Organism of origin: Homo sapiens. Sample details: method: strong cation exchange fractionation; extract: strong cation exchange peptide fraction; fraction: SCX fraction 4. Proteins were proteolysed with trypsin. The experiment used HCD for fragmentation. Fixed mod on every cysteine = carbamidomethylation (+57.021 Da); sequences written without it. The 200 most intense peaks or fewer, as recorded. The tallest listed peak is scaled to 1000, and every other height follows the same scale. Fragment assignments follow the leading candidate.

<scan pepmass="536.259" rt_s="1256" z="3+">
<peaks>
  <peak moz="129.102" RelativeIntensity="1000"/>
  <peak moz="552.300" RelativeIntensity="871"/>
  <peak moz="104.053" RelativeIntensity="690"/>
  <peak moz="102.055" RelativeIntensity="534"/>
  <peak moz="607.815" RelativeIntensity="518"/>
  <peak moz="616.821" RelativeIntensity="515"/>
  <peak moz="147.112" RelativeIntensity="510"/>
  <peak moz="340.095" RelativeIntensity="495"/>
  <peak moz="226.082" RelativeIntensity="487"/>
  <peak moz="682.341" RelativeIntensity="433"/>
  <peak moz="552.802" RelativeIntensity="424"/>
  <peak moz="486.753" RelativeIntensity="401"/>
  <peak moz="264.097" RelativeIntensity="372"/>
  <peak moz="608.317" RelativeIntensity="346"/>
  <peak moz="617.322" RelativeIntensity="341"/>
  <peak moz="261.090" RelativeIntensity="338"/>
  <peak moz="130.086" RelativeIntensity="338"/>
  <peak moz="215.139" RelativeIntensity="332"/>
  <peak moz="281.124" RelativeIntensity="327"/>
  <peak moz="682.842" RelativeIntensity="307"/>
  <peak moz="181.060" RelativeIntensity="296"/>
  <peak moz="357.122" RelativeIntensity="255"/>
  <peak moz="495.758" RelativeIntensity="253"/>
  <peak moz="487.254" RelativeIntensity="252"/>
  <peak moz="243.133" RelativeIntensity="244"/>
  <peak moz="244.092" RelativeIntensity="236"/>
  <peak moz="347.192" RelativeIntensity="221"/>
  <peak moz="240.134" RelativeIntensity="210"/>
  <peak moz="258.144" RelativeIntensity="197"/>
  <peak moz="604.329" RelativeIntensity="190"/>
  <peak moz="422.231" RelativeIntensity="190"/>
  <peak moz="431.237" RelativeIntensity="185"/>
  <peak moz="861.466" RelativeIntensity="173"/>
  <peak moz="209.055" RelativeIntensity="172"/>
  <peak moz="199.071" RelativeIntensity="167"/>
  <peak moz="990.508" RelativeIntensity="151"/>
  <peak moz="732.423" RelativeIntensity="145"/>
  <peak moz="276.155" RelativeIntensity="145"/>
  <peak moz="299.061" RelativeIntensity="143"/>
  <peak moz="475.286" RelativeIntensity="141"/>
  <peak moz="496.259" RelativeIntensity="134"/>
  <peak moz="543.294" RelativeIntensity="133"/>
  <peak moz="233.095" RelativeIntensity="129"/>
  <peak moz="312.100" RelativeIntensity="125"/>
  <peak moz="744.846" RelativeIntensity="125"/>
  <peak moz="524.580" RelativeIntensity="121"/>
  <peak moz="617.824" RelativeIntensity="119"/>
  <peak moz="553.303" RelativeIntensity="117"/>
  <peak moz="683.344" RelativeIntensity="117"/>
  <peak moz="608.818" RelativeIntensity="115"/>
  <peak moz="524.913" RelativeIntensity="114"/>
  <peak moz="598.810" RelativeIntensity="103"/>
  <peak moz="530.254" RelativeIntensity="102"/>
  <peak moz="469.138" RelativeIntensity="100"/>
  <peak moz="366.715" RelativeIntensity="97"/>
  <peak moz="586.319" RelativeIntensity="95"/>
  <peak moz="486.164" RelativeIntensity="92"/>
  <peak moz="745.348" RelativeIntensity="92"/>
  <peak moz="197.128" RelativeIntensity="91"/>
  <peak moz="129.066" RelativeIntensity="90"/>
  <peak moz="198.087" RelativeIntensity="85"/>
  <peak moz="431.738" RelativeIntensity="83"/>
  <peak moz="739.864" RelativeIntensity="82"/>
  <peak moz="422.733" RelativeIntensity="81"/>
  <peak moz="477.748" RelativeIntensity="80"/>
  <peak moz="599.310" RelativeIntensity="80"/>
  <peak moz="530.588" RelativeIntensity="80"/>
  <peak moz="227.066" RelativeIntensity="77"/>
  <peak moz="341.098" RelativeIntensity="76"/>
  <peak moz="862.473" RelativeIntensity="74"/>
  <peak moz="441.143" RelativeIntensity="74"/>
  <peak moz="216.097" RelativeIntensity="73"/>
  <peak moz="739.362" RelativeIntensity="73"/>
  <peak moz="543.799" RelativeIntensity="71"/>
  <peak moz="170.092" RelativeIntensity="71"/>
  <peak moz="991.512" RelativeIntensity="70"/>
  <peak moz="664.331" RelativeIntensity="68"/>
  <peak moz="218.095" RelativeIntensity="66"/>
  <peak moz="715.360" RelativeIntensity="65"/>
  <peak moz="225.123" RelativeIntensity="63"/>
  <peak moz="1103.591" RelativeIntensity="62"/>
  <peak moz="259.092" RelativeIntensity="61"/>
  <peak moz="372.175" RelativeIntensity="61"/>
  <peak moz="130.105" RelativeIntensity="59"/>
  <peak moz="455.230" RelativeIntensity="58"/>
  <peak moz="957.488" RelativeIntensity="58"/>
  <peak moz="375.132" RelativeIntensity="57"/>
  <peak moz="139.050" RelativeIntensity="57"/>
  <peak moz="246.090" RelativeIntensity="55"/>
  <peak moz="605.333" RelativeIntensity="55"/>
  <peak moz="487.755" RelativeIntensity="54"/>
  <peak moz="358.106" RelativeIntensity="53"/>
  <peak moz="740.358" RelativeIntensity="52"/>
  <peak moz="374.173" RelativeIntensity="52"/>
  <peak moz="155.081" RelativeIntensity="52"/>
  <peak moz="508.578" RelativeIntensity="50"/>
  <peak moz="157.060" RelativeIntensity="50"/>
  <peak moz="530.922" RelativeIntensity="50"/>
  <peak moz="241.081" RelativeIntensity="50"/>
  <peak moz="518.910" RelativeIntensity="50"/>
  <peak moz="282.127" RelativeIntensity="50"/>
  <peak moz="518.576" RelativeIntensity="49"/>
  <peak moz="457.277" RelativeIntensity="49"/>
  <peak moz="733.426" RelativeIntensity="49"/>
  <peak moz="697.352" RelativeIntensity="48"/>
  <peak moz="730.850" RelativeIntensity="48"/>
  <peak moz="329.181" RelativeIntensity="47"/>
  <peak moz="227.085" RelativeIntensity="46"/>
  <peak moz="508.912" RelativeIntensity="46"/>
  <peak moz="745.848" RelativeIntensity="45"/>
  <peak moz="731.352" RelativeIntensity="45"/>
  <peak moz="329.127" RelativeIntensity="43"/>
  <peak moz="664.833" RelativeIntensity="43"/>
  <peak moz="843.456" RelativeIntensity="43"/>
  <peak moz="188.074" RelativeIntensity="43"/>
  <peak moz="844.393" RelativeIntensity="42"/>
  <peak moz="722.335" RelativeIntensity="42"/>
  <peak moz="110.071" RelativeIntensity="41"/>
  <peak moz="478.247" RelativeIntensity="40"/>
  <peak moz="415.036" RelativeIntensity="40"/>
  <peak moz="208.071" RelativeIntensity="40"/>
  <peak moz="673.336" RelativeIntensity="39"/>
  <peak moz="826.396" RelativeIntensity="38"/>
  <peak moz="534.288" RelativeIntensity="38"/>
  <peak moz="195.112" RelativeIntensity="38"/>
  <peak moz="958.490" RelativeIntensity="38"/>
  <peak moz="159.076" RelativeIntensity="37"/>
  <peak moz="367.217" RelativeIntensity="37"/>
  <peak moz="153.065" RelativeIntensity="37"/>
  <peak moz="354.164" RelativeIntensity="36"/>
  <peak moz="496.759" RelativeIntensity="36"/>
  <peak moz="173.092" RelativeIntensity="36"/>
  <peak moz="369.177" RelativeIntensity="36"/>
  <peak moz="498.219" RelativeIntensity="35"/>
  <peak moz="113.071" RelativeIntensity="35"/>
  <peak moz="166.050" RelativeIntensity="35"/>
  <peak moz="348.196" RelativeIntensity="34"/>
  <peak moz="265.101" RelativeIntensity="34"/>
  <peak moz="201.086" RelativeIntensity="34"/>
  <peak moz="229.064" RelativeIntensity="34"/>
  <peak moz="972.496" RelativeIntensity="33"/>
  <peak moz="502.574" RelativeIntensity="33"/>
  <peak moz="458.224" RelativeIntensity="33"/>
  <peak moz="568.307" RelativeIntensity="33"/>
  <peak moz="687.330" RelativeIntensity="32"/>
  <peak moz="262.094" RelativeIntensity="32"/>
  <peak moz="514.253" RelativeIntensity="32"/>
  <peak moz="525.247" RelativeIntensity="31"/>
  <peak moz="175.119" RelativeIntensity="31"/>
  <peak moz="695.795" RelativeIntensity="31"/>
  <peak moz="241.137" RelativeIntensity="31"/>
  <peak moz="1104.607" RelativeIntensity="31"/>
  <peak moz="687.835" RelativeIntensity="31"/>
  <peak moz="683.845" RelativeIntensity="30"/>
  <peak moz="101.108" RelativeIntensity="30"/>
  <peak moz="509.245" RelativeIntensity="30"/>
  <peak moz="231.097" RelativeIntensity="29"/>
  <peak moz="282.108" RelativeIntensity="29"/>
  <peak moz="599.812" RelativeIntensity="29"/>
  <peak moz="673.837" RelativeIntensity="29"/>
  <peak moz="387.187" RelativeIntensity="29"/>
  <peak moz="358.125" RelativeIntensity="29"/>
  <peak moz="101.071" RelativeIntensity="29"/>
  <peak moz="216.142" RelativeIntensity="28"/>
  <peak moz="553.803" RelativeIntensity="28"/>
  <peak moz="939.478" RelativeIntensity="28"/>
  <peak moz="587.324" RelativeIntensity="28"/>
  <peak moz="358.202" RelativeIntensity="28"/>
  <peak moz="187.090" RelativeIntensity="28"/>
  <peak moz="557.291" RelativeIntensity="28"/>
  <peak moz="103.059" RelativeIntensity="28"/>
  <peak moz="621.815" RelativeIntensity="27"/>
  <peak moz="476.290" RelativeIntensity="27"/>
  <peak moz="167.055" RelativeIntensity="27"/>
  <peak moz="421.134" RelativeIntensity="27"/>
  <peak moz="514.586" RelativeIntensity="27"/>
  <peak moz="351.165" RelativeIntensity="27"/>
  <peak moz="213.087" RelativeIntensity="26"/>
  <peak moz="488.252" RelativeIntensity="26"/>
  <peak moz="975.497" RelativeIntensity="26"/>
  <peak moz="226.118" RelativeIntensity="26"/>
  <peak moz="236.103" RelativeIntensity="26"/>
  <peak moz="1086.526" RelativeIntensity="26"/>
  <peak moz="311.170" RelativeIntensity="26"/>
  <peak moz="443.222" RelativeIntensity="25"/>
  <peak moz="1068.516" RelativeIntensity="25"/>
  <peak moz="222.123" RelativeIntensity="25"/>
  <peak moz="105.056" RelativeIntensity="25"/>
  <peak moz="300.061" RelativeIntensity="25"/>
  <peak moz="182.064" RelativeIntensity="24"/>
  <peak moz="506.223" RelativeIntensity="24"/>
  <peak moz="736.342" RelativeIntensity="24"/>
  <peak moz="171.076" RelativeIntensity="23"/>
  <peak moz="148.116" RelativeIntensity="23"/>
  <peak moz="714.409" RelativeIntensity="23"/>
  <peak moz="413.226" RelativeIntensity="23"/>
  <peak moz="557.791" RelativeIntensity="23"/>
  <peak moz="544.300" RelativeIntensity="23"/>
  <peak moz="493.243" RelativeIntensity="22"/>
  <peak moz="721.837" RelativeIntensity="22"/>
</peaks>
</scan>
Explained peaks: 101.108 imm K; 102.055 a1; 103.059 a1 isotope; 104.053 imm M; 105.056 imm M isotope; 129.102 y1-H2O; 130.086 y1-NH3; 130.105 y1-H2O isotope; 147.112 y1; 148.116 y1 isotope; 173.092 internal AE-CO; 201.086 internal AE; 215.139 internal EL-CO; 216.097 a2; 216.142 internal EL-CO isotope; 218.095 internal NM-CO; 225.123 internal EL-H2O; 226.082 b2-H2O; 227.066 b2-NH3; 227.085 b2-H2O isotope; 231.097 internal EE-CO; 233.095 internal ME-CO; 241.081 internal EE-H2O; 243.133 internal EL; 244.092 b2; 246.090 internal NM; 258.144 y2-H2O; 259.092 internal EE; 261.090 internal ME; 262.094 internal ME isotope; 276.155 y2; 329.181 y3-H2O; 347.192 y3; 348.196 y3 isotope; 354.164 internal ELE-H2O; 357.122 b3-H2O; 358.106 b3-NH3; 358.125 b3-H2O isotope; 358.202 y6-NH3++; 366.715 y6++; 367.217 y6++ isotope; 369.177 internal EEK-H2O; 372.175 internal ELE; 374.173 internal MEL; 375.132 b3; 387.187 internal EEK; 422.231 y7-H2O++; 422.733 y7-H2O++ isotope; 431.237 y7++; 431.738 y7++ isotope; 455.230 y11+++; 457.277 y4-H2O; 458.224 internal EKAE; 475.286 y4; 476.290 y4 isotope; 486.164 b4-H2O; 486.753 y8-H2O++; 487.254 y8-H2O++ isotope; 487.755 y8-H2O++ 2nd isotope; 488.252 y8-H2O++ 3rd isotope; 493.243 y12+++; 495.758 y8++; 496.259 y8++ isotope; 496.759 y8++ 2nd isotope; 530.254 parent-H2O+++; 530.588 parent-H2O+++ isotope; 530.922 parent-H2O+++ 2nd isotope; 543.294 y9-H2O++; 543.799 y9-H2O++ isotope; 544.300 y9-H2O++ 2nd isotope; 552.300 y9++; 552.802 y9++ isotope; 553.303 y9++ 2nd isotope; 553.803 y9++ 3rd isotope; 586.319 y5-H2O; 587.324 y5-H2O isotope; 604.329 y5; 605.333 y5 isotope; 607.815 y10-H2O++; 608.317 y10-H2O++ isotope; 608.818 y10-H2O++ 2nd isotope; 616.821 y10++; 617.322 y10++ isotope; 617.824 y10++ 2nd isotope; 673.336 y11-H2O++; 673.837 y11-H2O++ isotope; 682.341 y11++; 682.842 y11++ isotope; 683.344 y11++ 2nd isotope; 683.845 y11++ 3rd isotope; 714.409 y6-H2O; 730.850 y12-NH3++; 731.352 y12-NH3++ isotope; 732.423 y6; 733.426 y6 isotope; 739.362 y12++; 739.864 y12++ isotope; 843.456 y7-H2O; 861.466 y7; 862.473 y7 isotope; 972.496 y8-H2O; 990.508 y8; 991.512 y8 isotope; 1103.591 y9
Call: ENMELEEKEKAEK - almost certain
Mods: none; Elemental formula: C66H111N17O27S; Species: Homo sapiens; Neutral mass: 1605.755 Da; Residues the ladder does not order: none